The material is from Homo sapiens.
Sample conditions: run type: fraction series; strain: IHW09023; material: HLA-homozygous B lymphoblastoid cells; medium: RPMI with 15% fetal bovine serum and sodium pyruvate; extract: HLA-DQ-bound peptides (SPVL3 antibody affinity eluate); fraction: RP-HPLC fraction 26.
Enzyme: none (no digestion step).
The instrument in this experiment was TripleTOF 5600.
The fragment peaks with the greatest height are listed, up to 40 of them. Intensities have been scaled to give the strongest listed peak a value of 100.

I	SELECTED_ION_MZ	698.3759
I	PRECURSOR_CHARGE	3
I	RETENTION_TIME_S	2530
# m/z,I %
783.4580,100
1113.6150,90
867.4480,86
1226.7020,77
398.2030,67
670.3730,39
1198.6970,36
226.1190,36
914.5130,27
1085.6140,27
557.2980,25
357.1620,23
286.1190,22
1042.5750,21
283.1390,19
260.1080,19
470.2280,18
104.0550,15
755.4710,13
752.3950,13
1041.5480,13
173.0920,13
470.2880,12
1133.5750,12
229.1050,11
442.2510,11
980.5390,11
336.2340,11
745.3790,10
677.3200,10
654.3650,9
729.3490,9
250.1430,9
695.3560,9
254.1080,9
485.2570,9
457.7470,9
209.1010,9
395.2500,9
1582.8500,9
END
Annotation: y2 at 173.0920, y4 at 398.2030, y9 at 867.4480, y10 at 980.5390, b5 at 557.2980, b6 at 670.3730, b7 at 783.4580, b8 at 914.5130, b8^2 at 457.7470, b9 at 1042.5750, b10 at 1113.6150, b11 at 1226.7020, b15 at 1582.8500, y3-H2O at 283.1390, a7 at 755.4710, a10 at 1085.6140, a11 at 1198.6970, PQ internal at 226.1190, PM internal at 229.1050, MQ internal at 260.1080, PMGA internal at 357.1620, PLLMQA internal at 654.3650, Imm-M at 104.0550
Interpretation: RMATPLLMQALPMGALPQGP (99%)
Mods: none | Theoretical neutral mass: 2092.0995 Da | Mass error: +3.0 ppm | Explained intensity: 80% | Organism: Homo sapiens | Stretches of unproven order: R1-P5, P12-A15, P17-Q18, G19-P20